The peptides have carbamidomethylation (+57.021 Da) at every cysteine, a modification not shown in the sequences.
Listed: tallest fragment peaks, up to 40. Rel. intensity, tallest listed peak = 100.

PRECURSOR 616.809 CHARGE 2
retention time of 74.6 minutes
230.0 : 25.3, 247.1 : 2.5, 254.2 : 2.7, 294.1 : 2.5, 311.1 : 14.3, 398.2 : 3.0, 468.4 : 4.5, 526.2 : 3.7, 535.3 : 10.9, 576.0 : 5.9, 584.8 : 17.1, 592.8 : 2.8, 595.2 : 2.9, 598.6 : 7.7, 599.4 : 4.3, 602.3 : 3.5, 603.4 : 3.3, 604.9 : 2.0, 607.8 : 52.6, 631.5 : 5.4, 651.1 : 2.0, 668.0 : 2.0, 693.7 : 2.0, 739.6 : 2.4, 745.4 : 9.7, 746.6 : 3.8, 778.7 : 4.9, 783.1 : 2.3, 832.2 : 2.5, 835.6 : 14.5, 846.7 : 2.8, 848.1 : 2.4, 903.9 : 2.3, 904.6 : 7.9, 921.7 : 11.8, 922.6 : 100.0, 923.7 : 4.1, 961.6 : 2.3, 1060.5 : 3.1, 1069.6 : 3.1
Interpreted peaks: 254.2 y2 | 468.4 y4 | 631.5 y5 | 778.7 y6 | 835.6 y7 | 922.6 y8 | 1069.6 y9 | 535.3 y9++ | 311.1 b2 | 398.2 b3 | 602.3 b5 | 904.6 y8-H2O | 961.6 b8-H2O | 1060.5 b9-H2O | 607.8 prec-H2O++ | 923.7 y8 13C
Proposed sequence: YM(+15.99)SGFYTIVK(+8.01), very high
Molecular formula: C52[13C]6H85N9[15N]2O16S | Cleavages seen: 7 of 9 | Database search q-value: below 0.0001 | From protein: Fructose-bisphosphate aldolase (fba, P67477) | Protein positions: 56-65 | Species: Staphylococcus aureus | Stretches of unproven order: T7-I8, V9-K10

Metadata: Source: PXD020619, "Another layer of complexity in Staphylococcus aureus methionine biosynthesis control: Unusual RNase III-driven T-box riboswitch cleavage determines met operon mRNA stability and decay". The sample was obtained from Staphylococcus aureus subsp. aureus str. Newman. Proteolytic enzyme: trypsin. Dissociation method: CID. Low-resolution MS/MS; allow 0.5 m/z on fragment masses.